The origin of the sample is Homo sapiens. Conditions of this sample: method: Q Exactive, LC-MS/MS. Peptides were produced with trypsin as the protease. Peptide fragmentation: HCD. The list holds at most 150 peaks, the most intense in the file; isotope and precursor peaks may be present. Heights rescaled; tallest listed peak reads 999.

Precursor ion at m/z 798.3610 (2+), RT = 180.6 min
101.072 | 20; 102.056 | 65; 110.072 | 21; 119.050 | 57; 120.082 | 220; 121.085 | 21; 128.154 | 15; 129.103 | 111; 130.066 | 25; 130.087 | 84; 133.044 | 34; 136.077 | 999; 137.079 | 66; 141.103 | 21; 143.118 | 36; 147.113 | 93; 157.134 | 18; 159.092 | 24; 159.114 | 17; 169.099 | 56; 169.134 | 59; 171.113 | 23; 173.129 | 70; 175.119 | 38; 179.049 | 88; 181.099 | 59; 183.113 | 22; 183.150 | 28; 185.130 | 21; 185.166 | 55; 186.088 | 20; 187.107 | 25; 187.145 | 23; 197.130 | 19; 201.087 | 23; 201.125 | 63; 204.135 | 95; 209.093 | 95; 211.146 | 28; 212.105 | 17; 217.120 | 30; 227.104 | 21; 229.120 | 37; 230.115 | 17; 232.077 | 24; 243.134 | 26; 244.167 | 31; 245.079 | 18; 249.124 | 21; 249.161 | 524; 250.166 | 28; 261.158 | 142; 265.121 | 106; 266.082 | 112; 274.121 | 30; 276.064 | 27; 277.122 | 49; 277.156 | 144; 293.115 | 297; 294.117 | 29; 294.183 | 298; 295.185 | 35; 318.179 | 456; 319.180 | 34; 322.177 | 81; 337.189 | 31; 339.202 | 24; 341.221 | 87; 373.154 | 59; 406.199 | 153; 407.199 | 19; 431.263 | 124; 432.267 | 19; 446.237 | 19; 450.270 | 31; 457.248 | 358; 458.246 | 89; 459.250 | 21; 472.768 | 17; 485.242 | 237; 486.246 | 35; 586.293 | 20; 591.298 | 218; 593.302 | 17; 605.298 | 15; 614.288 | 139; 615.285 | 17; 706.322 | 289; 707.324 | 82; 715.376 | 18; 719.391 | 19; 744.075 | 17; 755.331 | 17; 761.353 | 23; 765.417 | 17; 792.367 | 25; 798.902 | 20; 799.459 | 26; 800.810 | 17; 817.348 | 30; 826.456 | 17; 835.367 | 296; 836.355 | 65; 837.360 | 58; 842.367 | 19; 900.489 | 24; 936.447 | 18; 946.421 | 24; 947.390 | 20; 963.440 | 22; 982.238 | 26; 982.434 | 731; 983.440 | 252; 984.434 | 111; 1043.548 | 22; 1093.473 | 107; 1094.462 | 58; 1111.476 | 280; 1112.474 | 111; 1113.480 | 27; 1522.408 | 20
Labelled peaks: y(1) at 147.11, y(2) at 204.14, y(3) at 261.16, y(4) at 318.18, y(5) at 431.26, y(6) at 591.30, y(7) at 706.32, y(8) at 835.37, y(9) at 982.43, y(10) at 1111.48, b(2) at 209.09, b(3) at 322.18, b(4) at 485.24, b(5) at 614.29, b(6) at 761.35, y(1)-H2O at 129.10, y(1)-NH3 at 130.09, y(2)-NH3 at 187.11, y(8)-H2O at 817.35, y(10)-H2O at 1093.47, y(10)-NH3 at 1094.46, a(2) at 181.10, a(3) at 294.18, a(4) at 457.25, a(5) at 586.29, int(LG-CO) at 143.12, int(LG) at 171.11, int(PL-CO) at 183.15, int(PL) at 211.15, int(ED) at 245.08, int(EF-CO) at 249.12, int(LY-CO) at 249.16, int(YE-CO) at 265.12, int(DC[+57.0215]) at 276.06, int(EF) at 277.12, int(LY) at 277.16, int(YE) at 293.12, int(LYE) at 406.20, immonium Q at 101.07, immonium E at 102.06, immonium F at 120.08, immonium C(cam) at 133.04, immonium Y at 136.08, immonium F M+1 at 121.09, immonium Y M+1 at 137.08, int(LY-CO) M+1 at 250.17, int(YE) M+1 at 294.12, a(3) M+1 at 295.19, y(4) M+1 at 319.18, int(LYE) M+1 at 407.20, y(5) M+1 at 432.27, a(4) M+1 at 458.25, a(4) M+2 at 459.25, b(4) M+1 at 486.25, y(7) M+1 at 707.32, y(9) M+1 at 983.44, y(10) M+1 at 1112.47, y(10) M+2 at 1113.48
Top candidate: [-17.0265]-QPLYEFEDC[+57.0215]LGGGK
Estimated confidence: confident
Close rivals: none found
Chemical formula: C71H102N16O24S
Calculated monoisotopic mass: 1594.6974 Da
Intensity explained: 80%
Species: Homo sapiens